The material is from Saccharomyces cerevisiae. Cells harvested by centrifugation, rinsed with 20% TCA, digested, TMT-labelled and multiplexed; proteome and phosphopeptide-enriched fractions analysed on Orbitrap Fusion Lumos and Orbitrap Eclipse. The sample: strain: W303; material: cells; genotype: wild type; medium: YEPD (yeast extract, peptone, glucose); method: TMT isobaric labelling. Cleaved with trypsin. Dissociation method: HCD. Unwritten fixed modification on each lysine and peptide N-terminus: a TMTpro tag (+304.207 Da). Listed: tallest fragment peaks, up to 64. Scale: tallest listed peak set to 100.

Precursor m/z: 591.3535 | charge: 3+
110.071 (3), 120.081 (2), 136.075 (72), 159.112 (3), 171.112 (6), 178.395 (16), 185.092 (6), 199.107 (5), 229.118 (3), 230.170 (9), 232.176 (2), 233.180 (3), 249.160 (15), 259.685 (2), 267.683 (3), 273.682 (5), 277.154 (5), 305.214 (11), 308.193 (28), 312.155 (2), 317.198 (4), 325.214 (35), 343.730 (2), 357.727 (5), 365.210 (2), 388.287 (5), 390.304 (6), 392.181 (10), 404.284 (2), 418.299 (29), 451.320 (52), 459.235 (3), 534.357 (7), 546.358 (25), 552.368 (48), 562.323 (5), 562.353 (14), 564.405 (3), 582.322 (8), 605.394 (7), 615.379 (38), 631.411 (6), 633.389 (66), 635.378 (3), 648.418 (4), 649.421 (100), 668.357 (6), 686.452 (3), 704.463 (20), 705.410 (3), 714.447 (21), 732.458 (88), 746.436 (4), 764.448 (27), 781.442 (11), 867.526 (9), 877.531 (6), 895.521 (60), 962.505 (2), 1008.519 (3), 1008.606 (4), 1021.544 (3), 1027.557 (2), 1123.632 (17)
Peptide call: LQSVYIDPTK - 99%
Modifications: only the fixed ones
Elemental formula: C69[13C]14H136N14[15N]4O23
Precursor error: +0.6 ppm
Intensity explained: 82%
Bond coverage: 9 of 9
Neutral mass: 1771.039 Da
Residues the ladder does not order: none
Peak labels:
| m/z | ion |
|---|---|
| 451.320 | y1 |
| 552.368 | y2 |
| 649.421 | y3 |
| 325.214 | y3++ |
| 764.448 | y4 |
| 877.531 | y5 |
| 418.299 | b1 |
| 546.358 | b2 |
| 633.389 | b3 |
| 732.458 | b4 |
| 895.521 | b5 |
| 1008.606 | b6 |
| 1123.632 | b7 |
| 534.357 | y2-H2O |
| 267.683 | y2-H2O++ |
| 631.411 | y3-H2O |
| 746.436 | y4-H2O |
| 615.379 | b3-H2O |
| 714.447 | b4-H2O |
| 390.304 | a1 |
| 605.394 | a3 |
| 704.463 | a4 |
| 867.526 | a5 |
| 171.112 | int PT-CO |
| 199.107 | int PT |
| 229.118 | int ID |
| 249.160 | int YI-CO |
| 277.154 | int YI |
| 392.181 | int YID |
| 136.075 | imm Y |
| 305.214 | whole tag |